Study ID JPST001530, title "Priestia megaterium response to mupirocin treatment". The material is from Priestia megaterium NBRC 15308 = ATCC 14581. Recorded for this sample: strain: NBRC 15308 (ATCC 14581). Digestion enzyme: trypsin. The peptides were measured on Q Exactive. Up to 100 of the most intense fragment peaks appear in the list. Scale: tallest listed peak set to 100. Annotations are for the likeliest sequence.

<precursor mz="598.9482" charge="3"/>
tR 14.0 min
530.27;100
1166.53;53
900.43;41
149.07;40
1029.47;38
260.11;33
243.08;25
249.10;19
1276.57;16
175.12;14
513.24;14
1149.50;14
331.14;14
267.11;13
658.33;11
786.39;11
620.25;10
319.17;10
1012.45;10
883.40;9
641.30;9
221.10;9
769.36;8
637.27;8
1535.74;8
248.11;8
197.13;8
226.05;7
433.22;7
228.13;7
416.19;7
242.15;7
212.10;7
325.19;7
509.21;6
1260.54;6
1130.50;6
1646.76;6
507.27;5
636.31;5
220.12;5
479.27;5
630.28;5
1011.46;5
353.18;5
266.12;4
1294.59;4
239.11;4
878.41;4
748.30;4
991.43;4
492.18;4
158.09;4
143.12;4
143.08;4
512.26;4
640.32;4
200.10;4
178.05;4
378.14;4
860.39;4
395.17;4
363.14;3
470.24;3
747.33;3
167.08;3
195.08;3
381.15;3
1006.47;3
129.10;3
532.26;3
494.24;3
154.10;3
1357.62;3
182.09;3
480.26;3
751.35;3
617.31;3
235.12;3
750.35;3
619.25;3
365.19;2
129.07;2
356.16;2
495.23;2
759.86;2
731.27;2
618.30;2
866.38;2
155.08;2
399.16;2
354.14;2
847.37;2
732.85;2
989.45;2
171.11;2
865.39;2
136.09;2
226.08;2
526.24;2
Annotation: int AA = 143.08, int AV-CO = 143.12, y1-NH3+ = 158.09, int AV = 171.11, y1+ = 175.12, int QA = 200.10, int PN = 212.10, int VQ = 228.13, int HE-CO = 239.11, int AAV = 242.15, b2-NH3+ = 243.08, int HE-H2O = 249.10, b2+ = 260.11, int QH = 266.12, int HE = 267.11, y3+ = 319.17, b3+ = 331.14, int PNGS = 356.16, int HEN-H2O = 363.14, int VQH = 365.19, int HEN = 381.15, int QHE = 395.17, y4-NH3+ = 416.19, y4+ = 433.22, int QHEN = 509.21, y5-H2O+ = 512.26, y5-NH3+ = 513.24, y5+ = 530.27, y6-H2O+ = 640.32, y6-NH3+ = 641.30, y6+ = 658.33, y13++ = 732.85, y14-NH3++ = 759.86, y7-NH3+ = 769.36, y7+ = 786.39, y8-NH3+ = 883.40, y8+ = 900.43, y9-H2O+ = 1011.46, y9-NH3+ = 1012.45, y9+ = 1029.47, y10-NH3+ = 1149.50, y10+ = 1166.53, y11-H2O+ = 1276.57, y11+ = 1294.59, y14+ = 1535.74, y15-NH3+ = 1646.76
Best candidate: MQAAVQHENQQPNGSR - 0.99
Formula: C71H115N27O26S | Error: +0.0 ppm | Backbone bonds with an ion: 12 of 15 | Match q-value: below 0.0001 | Protein: Amino acid/peptide transporter family protein (BG04_1366, A0A0B6AF88) | Protein positions: 1-16 | Observed mass: 1793.823 Da